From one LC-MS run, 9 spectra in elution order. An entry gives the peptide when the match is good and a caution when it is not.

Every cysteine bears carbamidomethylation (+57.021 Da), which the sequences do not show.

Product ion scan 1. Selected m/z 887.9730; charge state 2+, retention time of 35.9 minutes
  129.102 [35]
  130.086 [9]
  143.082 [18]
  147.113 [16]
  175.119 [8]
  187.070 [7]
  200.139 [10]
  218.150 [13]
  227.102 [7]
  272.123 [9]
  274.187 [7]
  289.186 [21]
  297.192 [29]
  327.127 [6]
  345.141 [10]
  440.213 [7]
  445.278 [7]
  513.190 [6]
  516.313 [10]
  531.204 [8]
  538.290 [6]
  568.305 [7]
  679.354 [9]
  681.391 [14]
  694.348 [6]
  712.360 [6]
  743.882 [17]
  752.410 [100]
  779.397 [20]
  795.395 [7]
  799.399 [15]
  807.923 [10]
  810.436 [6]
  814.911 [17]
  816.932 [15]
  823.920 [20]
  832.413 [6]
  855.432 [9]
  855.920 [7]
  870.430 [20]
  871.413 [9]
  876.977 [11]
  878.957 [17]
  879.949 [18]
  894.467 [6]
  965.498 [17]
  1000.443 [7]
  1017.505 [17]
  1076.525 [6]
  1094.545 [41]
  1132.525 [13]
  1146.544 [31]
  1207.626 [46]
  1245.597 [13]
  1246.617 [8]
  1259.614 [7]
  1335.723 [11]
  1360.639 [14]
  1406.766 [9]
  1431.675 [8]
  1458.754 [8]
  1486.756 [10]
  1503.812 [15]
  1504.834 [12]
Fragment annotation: y1 +K = 147.113, y2 +A = 218.150, y3 +A = 289.186, y5 +GV = 445.278, y6 +A = 516.313, y8 +QE[Cation:Na] = 795.395, y9 +V = 894.467, y10 +A = 965.498, y11 +E = 1094.545, y12 +I = 1207.626, y13 +K = 1335.723, y14 +A = 1406.766, y15 +P = 1503.812, y15²⁺ = 752.410, y16²⁺ +E = 816.932, b2 +AA = 143.082, b3 +E = 272.123, b5 +PA = 440.213, b6 +K = 568.305, b7 +I = 681.391, b8 +E = 810.436, b12 = 1259.614, b14²⁺ +AG = 694.348, b15 +V = 1486.756, b15²⁺ = 743.882, b16²⁺ +A = 779.397, b17²⁺ +A = 814.911, y1-H2O = 129.102, y1-NH3 = 130.086, y2-H2O = 200.139, y11-H2O = 1076.525, y16-H2O²⁺ = 807.923, a15 = 1458.754, p-H2O²⁺ = 878.957, internal EP = 227.102, internal PAK = 297.192
Top hit: AAEPAKIEAVQEAGVAAK with a sodium ion in place of a proton (+21.982 Da) (unlocalised) [high, 90%]

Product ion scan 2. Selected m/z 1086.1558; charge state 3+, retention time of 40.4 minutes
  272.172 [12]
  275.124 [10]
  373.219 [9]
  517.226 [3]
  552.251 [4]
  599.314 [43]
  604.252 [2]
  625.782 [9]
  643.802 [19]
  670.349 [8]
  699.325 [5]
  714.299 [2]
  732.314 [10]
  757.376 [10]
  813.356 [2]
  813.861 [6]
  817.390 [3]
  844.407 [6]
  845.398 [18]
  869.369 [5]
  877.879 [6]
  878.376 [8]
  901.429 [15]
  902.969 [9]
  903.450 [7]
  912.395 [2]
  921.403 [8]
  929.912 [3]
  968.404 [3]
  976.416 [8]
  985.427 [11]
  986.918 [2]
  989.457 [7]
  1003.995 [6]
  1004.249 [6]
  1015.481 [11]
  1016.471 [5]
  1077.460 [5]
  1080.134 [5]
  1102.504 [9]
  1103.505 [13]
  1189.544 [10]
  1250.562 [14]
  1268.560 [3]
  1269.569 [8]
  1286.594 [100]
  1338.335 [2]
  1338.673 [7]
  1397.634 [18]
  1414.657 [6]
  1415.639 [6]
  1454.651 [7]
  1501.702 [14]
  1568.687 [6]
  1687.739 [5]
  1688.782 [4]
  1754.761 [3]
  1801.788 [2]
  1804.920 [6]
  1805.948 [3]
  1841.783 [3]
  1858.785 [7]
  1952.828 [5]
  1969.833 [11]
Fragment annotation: y2 +PR = 272.172, y3 +T = 373.219, y5 +PE = 599.314, y6 +A = 670.349, y7 +S = 757.376, y8 +S = 844.407, y9 +G = 901.429, y10 +N = 1015.481, y11 +S = 1102.504, y12 +S = 1189.544, y13 +P = 1286.594, y13²⁺ = 643.802, y14 +Q = 1414.657, y15 +S = 1501.702, y17 +GE = 1687.739, y18 +N = 1801.788, y19 +G = 1858.785, y19²⁺ = 929.912, b2 +HH = 275.124, b4 +NQ = 517.226, b5 +S = 604.252, b6 +Q = 732.314, b7 +L = 845.398, b9 +GS = 989.457, b10 +N = 1103.505, b10²⁺ = 552.251, b11 +F = 1250.562, b11²⁺ = 625.782, b12 +F = 1397.634, b12²⁺ = 699.325, b13 +G = 1454.651, b14 +N = 1568.687, b15²⁺ +G = 813.356, b16 +E = 1754.761, b16²⁺ = 877.879, b17 +S = 1841.783, b17²⁺ = 921.403, b18 +Q = 1969.833, b18²⁺ = 985.427, b20²⁺ +PS = 1077.460, y13-NH3 = 1269.569, b6-H2O = 714.299, b16-NH3²⁺ = 869.369, b17-H2O²⁺ = 912.395, b18-NH3 = 1952.828, b18-H2O²⁺ = 976.416, p-NH3³⁺ = 1080.134, b15²⁺ M+1 = 813.861, b16²⁺ M+1 = 878.376
Top hit: HHNQSQLGSNFFGNGESQPSSNGSSAPETPR as its M+1 isotope [very high, 99%]
Calculated monoisotopic mass: 3254.4362 Da
Bonds covered: 25 of 30
Order taken from the database: N3-Q4, G8-S9, P27-E28, P30-R31

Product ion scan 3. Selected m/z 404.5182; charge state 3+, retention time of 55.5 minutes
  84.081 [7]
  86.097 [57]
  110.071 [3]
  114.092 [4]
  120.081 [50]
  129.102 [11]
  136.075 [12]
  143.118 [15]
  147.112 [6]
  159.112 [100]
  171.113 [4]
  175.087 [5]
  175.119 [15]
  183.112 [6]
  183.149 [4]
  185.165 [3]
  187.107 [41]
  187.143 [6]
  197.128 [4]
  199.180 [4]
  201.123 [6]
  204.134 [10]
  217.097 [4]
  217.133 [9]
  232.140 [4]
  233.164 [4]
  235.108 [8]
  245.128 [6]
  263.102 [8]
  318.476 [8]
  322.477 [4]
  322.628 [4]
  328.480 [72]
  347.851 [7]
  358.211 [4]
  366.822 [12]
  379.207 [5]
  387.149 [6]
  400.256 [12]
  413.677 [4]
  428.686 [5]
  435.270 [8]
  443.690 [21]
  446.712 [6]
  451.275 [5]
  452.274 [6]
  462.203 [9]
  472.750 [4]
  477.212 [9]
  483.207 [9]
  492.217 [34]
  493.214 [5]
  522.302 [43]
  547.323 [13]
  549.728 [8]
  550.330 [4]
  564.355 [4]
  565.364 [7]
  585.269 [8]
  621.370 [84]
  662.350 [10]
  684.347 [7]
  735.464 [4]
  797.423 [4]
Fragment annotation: y1 +R = 175.119, y6²⁺ = 387.149, y7²⁺ +L = 443.690, y8²⁺ +P = 492.217, y8³⁺ = 328.480, y9²⁺ +D = 549.728, y9³⁺ = 366.822, y3-NH3 = 358.211, y8-H2O²⁺ = 483.207, a2 = 201.123, immonium L/I = 86.097
Top hit: LDPLEACISR, carrying a calcium ion in place of two protons (+37.947 Da) at an undetermined site [low, 55%]

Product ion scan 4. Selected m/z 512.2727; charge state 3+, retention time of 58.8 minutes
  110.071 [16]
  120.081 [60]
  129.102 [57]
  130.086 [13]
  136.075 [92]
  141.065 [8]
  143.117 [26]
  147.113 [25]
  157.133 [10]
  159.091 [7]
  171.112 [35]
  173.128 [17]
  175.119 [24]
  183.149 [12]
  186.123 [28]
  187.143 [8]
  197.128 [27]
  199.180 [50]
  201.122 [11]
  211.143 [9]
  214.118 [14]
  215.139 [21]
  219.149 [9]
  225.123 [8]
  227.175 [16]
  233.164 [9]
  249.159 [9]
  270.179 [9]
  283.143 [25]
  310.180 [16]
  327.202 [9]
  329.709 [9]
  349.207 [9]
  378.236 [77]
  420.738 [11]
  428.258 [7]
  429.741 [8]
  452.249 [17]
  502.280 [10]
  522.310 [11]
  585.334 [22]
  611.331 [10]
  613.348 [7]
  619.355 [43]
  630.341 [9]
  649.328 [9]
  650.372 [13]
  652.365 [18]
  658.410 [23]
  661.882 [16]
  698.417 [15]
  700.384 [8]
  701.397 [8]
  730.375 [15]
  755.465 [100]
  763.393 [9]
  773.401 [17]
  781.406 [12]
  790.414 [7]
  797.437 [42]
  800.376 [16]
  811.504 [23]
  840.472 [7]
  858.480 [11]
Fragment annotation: y1 +R = 175.119, y5 = 502.280, y7 +DI = 730.375, y8 +K = 858.480, y8²⁺ = 429.741, y11²⁺ +YSI = 611.331, y8-H2O = 840.472, y8-H2O²⁺ = 420.738, a2 = 283.143, internal VGG = 214.118, internal INV = 327.202, immonium F = 120.081, immonium Y = 136.075
Top hit: YFYSIKDINVGGR as its M+3 isotope [low, 50%]

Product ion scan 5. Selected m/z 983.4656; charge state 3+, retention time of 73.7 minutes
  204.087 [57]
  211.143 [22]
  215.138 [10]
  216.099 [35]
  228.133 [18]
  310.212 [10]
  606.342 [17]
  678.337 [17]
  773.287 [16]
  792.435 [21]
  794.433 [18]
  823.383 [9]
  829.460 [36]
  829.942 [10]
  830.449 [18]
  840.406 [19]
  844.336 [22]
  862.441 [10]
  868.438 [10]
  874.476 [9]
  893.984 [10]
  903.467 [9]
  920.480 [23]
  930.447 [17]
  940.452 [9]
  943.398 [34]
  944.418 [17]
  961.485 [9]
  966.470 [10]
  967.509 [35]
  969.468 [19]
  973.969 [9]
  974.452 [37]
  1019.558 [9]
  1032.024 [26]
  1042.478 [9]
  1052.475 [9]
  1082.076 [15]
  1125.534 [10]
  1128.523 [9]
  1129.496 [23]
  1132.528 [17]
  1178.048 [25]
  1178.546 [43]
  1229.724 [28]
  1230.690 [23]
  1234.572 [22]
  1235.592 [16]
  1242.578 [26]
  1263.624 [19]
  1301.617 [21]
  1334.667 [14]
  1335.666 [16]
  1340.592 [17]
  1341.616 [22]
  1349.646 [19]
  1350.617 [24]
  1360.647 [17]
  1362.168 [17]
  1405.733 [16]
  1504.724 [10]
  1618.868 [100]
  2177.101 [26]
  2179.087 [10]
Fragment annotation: y6 = 773.287, y7 +A = 844.336, y8 +V = 943.398, y9 +V = 1042.478, y10 +S = 1129.496, y11 +L = 1242.578, y12²⁺ +I = 678.337, y22²⁺ = 1301.617, b2 +NT = 216.099, b8-H2O = 944.418
Top hit: NTEPLDYEKSHNYILSVVAYDCGMK as its M+2 isotope [high, 90%]
Calculated monoisotopic mass: 2945.3575 Da
Bonds covered: 9 of 24
Order taken from the database: N1-T2, P4-Y13, Y20-K25

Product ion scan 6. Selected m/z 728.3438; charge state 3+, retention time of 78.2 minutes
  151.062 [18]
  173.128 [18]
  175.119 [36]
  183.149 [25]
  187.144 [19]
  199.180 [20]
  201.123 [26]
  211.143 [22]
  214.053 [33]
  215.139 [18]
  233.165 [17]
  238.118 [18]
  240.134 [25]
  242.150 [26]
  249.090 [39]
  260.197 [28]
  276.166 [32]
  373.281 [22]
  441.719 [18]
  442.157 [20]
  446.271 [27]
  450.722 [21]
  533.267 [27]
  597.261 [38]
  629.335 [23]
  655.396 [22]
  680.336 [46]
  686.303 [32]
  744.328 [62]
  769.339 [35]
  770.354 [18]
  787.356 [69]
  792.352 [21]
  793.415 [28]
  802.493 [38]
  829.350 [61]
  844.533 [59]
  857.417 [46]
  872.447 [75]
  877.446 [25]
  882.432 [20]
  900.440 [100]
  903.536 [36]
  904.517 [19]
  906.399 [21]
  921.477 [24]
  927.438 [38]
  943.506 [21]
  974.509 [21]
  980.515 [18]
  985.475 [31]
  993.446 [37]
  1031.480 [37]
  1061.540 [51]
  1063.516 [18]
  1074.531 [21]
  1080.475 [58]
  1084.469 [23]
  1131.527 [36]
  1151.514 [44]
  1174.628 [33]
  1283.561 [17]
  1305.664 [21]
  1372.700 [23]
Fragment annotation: y2 +IK = 260.197, y3 +W = 446.271, y7 = 906.399, y8 +S = 993.446, y9 +S = 1080.475, y10 +A = 1151.514, b6 = 686.303, b7 +T = 787.356, b8 +L = 900.440, b8²⁺ = 450.722, b9 +M = 1031.480, b7-H2O = 769.339, b8-H2O = 882.432, b8-H2O²⁺ = 441.719, a8 = 872.447
Top hit: GRDDLETLMASSNCADWIK as its M+1 isotope [high, 90%]
Calculated monoisotopic mass: 2180.9831 Da
Bonds covered: 9 of 18
Order taken from the database: G1-E6, N13-D16, I18-K19

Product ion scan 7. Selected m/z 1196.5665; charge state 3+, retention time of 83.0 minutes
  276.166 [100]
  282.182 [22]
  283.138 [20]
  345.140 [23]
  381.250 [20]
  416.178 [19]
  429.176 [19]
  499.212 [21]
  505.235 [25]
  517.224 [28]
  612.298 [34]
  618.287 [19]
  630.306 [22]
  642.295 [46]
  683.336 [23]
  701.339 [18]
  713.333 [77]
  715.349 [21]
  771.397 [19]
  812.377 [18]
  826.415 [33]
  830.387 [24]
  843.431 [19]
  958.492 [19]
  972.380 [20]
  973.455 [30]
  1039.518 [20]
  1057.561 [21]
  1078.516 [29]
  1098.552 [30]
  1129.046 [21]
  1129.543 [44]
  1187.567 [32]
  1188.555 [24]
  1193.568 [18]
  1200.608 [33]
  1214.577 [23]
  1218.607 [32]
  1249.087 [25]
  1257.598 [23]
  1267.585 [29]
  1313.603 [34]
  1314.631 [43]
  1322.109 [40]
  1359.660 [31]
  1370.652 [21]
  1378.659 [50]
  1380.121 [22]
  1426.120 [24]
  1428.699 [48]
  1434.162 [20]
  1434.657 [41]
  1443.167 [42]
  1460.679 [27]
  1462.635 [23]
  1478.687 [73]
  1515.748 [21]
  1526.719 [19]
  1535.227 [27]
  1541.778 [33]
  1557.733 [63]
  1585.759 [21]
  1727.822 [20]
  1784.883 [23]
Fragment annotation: y2 +TR = 276.166, y4 +ND = 505.235, y5 +H = 642.295, y6 +A = 713.333, y7 +I = 826.415, y11 = 1200.608, y13 +NN = 1428.699, y14 +I = 1541.778, y14²⁺ = 771.397, y16 +GW = 1784.883, y20²⁺ = 1078.516, y21²⁺ +T = 1129.046, y22²⁺ +E = 1193.568, y23²⁺ +Q = 1257.598, y24²⁺ +E = 1322.109, y25²⁺ +L = 1378.659, y26²⁺ +E = 1443.167, y27²⁺ +A = 1478.687, y28²⁺ +L = 1535.227, y29²⁺ +T = 1585.759, b4 = 416.178, b5 +T = 517.224, b6 +L = 630.306, b7 +A = 701.339, b8 +E = 830.387, y23-NH3²⁺ = 1249.087, y24-NH3²⁺ = 1313.603, y26-H2O²⁺ = 1434.162, y26-NH3²⁺ = 1434.657, y28-NH3²⁺ = 1526.719, b3-H2O = 283.138, b5-H2O = 499.212, b6-H2O = 612.298, b7-H2O = 683.336, b8-H2O = 812.377, internal TQD = 345.140, y21²⁺ M+1 = 1129.543
Top hit: ATQDTLAELEQETGENAGWINNGGLFIAHNDTR as its M+2 isotope [very high, 99%]
Calculated monoisotopic mass: 3584.6768 Da
Bonds covered: 19 of 32
Order taken from the database: A1-D4, G14-A17, G18-W19, G23-F26, N30-D31, T32-R33

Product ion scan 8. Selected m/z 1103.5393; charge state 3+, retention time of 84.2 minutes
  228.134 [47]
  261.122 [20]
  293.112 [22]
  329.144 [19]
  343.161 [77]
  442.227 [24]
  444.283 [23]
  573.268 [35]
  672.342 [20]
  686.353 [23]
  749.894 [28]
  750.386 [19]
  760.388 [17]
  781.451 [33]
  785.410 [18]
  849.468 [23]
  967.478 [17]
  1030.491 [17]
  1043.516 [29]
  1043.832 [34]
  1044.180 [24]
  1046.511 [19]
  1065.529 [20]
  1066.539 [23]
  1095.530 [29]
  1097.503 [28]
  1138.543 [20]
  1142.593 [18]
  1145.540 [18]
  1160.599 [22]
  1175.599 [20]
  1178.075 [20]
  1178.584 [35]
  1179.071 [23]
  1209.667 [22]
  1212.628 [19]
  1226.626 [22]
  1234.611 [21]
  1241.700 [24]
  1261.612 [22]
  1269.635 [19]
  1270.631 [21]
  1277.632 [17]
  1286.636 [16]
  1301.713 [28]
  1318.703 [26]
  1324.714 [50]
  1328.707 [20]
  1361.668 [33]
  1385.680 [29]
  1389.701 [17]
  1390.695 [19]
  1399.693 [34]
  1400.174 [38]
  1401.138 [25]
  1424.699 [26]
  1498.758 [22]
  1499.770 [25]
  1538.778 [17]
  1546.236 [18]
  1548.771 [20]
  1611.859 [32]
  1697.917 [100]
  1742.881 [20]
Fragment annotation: b2 +IN = 228.134, b3 +D = 343.161, b4 +V = 442.227, b5 +M = 573.268, b6 +L = 686.353, b7 +V = 785.410, b21²⁺ = 1178.075, b22²⁺ +L = 1234.611, b25²⁺ +TDN[Deamidated] = 1400.174, b27²⁺ +YE = 1546.236, y25-H2O²⁺ = 1424.699, b19-NH3²⁺ = 1046.511, b20-H2O²⁺ = 1095.530, internal NDV = 329.144, b21²⁺ M+1 = 1178.584
Top hit: INDVMLVEDDSPVKHSVETVFLTDN[Deamidated]YEVV as its M+1 isotope [moderate, 70%]; or INDVMLVEDDSPVKHSVETVFLTDNYEVV as its M+2 isotope [very low, 20%]
The 1 Da shift has two readings: isotope or deamidation.

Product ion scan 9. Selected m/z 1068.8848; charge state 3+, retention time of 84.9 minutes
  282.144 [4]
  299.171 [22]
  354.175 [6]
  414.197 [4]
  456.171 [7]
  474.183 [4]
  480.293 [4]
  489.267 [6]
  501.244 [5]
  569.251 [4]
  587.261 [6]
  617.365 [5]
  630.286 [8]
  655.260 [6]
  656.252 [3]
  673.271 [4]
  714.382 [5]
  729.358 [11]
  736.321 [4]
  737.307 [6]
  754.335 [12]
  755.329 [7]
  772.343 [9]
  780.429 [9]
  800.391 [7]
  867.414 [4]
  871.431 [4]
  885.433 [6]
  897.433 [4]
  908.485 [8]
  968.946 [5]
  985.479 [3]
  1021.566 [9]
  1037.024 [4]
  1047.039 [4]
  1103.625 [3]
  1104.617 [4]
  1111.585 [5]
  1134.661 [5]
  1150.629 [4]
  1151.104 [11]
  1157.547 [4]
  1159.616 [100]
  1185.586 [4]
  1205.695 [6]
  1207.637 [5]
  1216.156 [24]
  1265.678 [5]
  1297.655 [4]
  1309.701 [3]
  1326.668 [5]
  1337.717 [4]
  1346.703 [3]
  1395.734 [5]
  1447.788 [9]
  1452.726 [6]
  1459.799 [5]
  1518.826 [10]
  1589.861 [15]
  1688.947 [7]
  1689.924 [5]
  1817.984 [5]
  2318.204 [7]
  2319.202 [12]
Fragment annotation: y4 = 489.267, y5 +K = 617.365, y6 +Y = 780.429, y7 +Q = 908.485, y8 +L = 1021.566, y9 +L = 1134.661, y10 +A = 1205.695, y12 +NQ = 1447.788, y13 +A = 1518.826, y14 +A = 1589.861, y15 +V = 1688.947, y16 +E = 1817.984, y19²⁺ +GAF = 1047.039, y22 +PGA = 2318.204, y22²⁺ = 1159.616, y23²⁺ +I = 1216.156, y24²⁺ +V = 1265.678, y26²⁺ +GS = 1337.717, y28²⁺ +DD = 1452.726, b3 +NAI = 299.171, b4 +D = 414.197, b7 +DGS = 673.271, b8 +V = 772.343, b9 +I = 885.433, y22-NH3²⁺ = 1151.104, y23-NH3²⁺ = 1207.637, b3-NH3 = 282.144, b7-H2O = 655.260, b7-NH3 = 656.252, b8-H2O = 754.335, b8-NH3 = 755.329, b9-H2O = 867.414, internal PGAGA = 354.175, internal PGAGAF = 501.244, y22 M+1 = 2319.202
Top hit: NAIDDGSVIPGAGAFEVAANQALLQYKNEVK as its M+2 isotope [very high, 99%]
Calculated monoisotopic mass: 3201.6306 Da
Bonds covered: 19 of 30
Order taken from the database: N1-I3, G6-S7, P10-A12, G13-F15, N20-Q21, N28-K31

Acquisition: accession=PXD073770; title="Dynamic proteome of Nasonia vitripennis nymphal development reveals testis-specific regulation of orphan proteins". Material from Nasonia vitripennis was analysed. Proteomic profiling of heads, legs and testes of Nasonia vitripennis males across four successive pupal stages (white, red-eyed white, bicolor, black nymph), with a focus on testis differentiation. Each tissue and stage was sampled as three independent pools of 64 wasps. Digest: trypsin. Spectra from Q Exactive HF.